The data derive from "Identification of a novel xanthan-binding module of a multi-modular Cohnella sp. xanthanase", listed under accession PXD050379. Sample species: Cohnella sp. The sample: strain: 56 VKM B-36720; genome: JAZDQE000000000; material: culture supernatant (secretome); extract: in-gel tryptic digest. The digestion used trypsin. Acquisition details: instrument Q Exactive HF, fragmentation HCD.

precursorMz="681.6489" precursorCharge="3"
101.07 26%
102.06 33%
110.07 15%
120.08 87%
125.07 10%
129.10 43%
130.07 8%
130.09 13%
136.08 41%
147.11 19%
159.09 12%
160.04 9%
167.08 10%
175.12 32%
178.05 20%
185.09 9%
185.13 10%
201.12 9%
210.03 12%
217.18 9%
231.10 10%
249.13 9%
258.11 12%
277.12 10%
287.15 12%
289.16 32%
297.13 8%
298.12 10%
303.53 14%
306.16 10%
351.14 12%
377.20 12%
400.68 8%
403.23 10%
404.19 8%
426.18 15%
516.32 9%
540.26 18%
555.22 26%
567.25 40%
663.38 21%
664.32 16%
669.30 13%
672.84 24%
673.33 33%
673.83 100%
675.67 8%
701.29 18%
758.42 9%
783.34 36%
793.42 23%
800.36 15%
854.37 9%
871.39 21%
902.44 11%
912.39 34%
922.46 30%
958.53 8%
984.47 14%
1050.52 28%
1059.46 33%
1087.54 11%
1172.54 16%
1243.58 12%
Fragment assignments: 102.06 -> imm(E); 120.08 -> imm(F); 136.08 -> imm(Y); 175.12 -> y1; 306.16 -> y2; 351.14 -> b6^2+; 377.20 -> y3; 400.68 -> b7^2+; 540.26 -> y4; 669.30 -> y5; 701.29 -> b6; 783.34 -> y6; 800.36 -> b7; 854.37 -> b8-17; 871.39 -> b8; 912.39 -> y7; 984.47 -> b9; 1059.46 -> y8; 1172.54 -> y9; 1243.58 -> y10
Interpretation: DKNDNNVALFENEYAMR [99%]
Modifications: none | Molecular formula: C86H131N25O31S | Theoretical neutral mass: 2041.9164 Da | Error: +4.2 ppm | Explained intensity: 38%